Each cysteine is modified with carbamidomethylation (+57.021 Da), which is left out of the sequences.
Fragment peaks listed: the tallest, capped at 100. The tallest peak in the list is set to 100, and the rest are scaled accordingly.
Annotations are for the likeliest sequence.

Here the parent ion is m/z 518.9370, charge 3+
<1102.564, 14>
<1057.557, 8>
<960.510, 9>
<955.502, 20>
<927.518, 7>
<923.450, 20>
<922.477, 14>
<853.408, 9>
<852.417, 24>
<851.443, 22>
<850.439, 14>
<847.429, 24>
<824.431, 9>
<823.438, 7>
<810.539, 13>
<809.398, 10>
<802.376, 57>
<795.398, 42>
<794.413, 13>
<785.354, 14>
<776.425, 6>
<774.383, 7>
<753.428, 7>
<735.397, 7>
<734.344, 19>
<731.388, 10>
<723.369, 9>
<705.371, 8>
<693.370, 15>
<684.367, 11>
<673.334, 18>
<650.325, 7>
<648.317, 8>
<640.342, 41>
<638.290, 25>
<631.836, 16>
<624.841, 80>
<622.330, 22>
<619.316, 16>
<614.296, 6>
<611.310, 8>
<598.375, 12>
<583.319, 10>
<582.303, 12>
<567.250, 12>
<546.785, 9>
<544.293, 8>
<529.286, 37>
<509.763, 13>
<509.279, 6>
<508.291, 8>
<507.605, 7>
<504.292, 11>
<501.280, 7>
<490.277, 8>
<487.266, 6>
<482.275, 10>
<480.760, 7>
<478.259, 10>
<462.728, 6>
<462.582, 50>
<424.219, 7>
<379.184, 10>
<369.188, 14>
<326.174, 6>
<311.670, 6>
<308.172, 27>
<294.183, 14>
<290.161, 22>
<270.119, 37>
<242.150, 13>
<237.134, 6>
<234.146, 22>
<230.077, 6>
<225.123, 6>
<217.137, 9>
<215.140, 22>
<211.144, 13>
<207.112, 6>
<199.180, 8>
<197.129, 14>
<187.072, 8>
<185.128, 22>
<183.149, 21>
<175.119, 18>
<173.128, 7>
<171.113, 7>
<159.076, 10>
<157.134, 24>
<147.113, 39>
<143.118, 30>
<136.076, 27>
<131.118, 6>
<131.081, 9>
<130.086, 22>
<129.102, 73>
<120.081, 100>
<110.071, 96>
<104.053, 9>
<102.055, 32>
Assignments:
ion	m/z
Imm-H	110.07
b7	802.38
y6	640.34
y2	270.12
Imm-E	102.06
y6-18	622.33
b6	673.33
b7-17	785.35
y3	369.19
b2-17	211.14
y5	583.32
y4	482.28
Imm-M	104.05
b5	544.29
y7	753.43
a7	774.38
y6-18(2+)	311.67
b4	487.27
Peptide: KVMQGEEIGTLVHN, secure, 99%
PTMs: none
Explained intensity: 23%
Bonds covered: 9 of 13
Protein: Uridylate kinase (pyrH, A0AB37MBM4)
Residues: 223-236
Organism: Bacteroides intestinalis
Measured neutral mass: 1553.789 Da
Apparently also in the isolation window: ASGHVDAFNDPLIDNRDSK/4 at m/z 518.50, with y1 147.11, b2 159.08, y2 234.15, b6 567.25, y5 619.32, b7 638.29, y6 734.34, y7 847.43, y8 960.51, y9 1057.56

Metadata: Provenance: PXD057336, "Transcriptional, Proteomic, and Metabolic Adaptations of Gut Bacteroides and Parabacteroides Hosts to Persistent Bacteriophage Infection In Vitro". The sample was digested using trypsin. The instrument was Orbitrap Exploris 480, and the fragmentation method was HCD.